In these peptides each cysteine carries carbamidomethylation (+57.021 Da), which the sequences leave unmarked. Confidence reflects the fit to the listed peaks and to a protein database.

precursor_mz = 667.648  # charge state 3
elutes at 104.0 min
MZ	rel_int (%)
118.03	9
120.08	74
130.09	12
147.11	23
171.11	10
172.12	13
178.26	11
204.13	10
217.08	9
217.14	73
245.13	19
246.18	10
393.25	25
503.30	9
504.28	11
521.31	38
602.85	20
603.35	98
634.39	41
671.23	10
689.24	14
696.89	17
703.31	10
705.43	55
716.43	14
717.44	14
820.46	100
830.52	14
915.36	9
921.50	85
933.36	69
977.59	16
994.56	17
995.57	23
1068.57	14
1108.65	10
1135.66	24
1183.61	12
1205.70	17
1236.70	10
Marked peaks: 147.11 = y1; 246.18 = y2; 393.25 = y3; 521.31 = y4; 634.39 = y5; 705.43 = y6; 820.46 = y7; 921.50 = y8; 1068.57 = y9; 1183.61 = y10; 245.13 = b2; 703.31 = b7; 933.36 = b9; 130.09 = y1-NH3; 503.30 = y4-H2O; 504.28 = y4-NH3; 915.36 = b9-H2O; 217.14 = a2; 171.11 = int. IG; 217.08 = int. TD; 120.08 = immonium F
Rank 1: MIGGTNEDDFTDAIQFVK
Assignment confidence: confident
Modified residues: none; Monoisotopic mass: 1999.9197 Da; Explained intensity: 66%; Peptide ends: one end was not made by the enzyme; Stretches of unproven order: M1-I2, G3-E7

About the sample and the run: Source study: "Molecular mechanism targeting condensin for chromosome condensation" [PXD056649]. organism=Saccharomyces cerevisiae. Recorded for this sample: material: recombinant full-length Sgo1 with condensin holo-complex; treatment: BS3 crosslinking; extract: gel band, GluC then trypsin digest. Digestion was done with trypsin. Spectrometer: Orbitrap Fusion Lumos.